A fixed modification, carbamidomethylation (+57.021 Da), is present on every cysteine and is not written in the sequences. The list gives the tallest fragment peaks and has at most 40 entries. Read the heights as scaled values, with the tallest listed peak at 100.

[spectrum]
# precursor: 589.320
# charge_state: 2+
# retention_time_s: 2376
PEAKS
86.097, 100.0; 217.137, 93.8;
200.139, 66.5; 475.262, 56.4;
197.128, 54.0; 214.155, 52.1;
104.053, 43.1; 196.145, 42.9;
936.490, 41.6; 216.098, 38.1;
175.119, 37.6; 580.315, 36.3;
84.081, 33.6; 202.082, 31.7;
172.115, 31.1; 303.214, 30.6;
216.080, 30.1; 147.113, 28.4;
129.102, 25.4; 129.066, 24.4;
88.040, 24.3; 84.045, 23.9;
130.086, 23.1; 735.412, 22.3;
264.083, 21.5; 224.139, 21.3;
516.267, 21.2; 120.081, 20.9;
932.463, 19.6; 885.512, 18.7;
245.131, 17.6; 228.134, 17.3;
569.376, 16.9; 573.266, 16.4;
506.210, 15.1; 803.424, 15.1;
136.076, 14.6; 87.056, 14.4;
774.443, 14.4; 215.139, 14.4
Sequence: QLSNFLGDRK
P(correct): 99%
PTMs: none | Calculated monoisotopic mass: 1176.6251 Da | Explained intensity: 47% | Bonds covered: 5 of 9 | Protein match: glutathione transferase (A0A8C4HZ74) | Location: 125-134 | Precursor neutral mass: 1176.625 Da | Residues the ladder does not order: Q1-L2, S3-N4, F5-L6, G7-D8
Fragment ions:
m/z 84.045: immonium Q-NH3
m/z 84.081: immonium K-NH3
m/z 86.097: immonium L/I
m/z 87.056: immonium N
m/z 88.040: immonium D
m/z 120.081: immonium F
m/z 129.102: y1-H2O
m/z 130.086: y1-NH3
m/z 147.113: y1
m/z 214.155: a2
m/z 224.139: b2-H2O
m/z 303.214: y2
m/z 475.262: y4
m/z 516.267: b9(2+)
m/z 573.266: b5-NH3
m/z 580.315: precursor-H2O(2+)
m/z 735.412: y6
m/z 936.490: y8

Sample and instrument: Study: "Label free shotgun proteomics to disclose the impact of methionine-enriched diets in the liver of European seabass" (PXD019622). Sample from Dicentrarchus labrax. Sample details: material: liver; time: 85 days of feeding. Peptides were generated by digestion with trypsin. Run on Q Exactive.